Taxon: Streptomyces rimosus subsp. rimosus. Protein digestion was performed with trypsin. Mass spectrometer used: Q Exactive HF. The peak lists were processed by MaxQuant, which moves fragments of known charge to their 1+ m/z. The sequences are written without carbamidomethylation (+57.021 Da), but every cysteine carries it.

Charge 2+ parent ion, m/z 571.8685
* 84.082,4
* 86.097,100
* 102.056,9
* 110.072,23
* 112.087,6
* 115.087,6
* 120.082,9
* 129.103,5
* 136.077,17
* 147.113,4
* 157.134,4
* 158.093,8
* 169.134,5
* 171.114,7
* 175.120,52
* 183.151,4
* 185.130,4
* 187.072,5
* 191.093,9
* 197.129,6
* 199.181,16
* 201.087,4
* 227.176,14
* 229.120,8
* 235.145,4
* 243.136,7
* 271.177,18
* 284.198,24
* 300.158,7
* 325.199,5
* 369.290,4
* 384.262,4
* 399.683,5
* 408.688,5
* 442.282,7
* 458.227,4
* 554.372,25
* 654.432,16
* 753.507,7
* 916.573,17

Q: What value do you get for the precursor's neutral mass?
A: Result 1141.722 Da; calc: (m/z − 1.00728) × 2.

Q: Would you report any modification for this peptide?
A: None to report.

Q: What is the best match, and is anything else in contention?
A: LLYVVLPGLR
Certainty: almost certain

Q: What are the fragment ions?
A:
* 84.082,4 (?)
* 86.097,100 (imm. L/I)
* 102.056,9 (?)
* 110.072,23 (?)
* 112.087,6 (imm. R-NH3)
* 115.087,6 (?)
* 120.082,9 (?)
* 129.103,5 (?)
* 136.077,17 (imm. Y)
* 147.113,4 (?)
* 157.134,4 (?)
* 158.093,8 (y1-NH3)
* 169.134,5 (?)
* 171.114,7 (int GL)
* 175.120,52 (y1)
* 183.151,4 (?)
* 185.130,4 (?)
* 187.072,5 (?)
* 191.093,9 (?)
* 197.129,6 (?)
* 199.181,16 (a2)
* 201.087,4 (?)
* 227.176,14 (b2)
* 229.120,8 (?)
* 235.145,4 (?)
* 243.136,7 (?)
* 271.177,18 (y2-NH3)
* 284.198,24 (?)
* 300.158,7 (?)
* 325.199,5 (?)
* 369.290,4 (?)
* 384.262,4 (?)
* 399.683,5 (?)
* 408.688,5 (?)
* 442.282,7 (y4)
* 458.227,4 (?)
* 554.372,25 (?)
* 654.432,16 (y6)
* 753.507,7 (y7)
* 916.573,17 (y8)

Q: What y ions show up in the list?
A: y1, y4, y6, y7 and y8.

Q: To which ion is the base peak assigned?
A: The peak at m/z 86.097 is imm. L/I: the immonium ion of leucine or isoleucine.

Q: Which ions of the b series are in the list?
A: b2.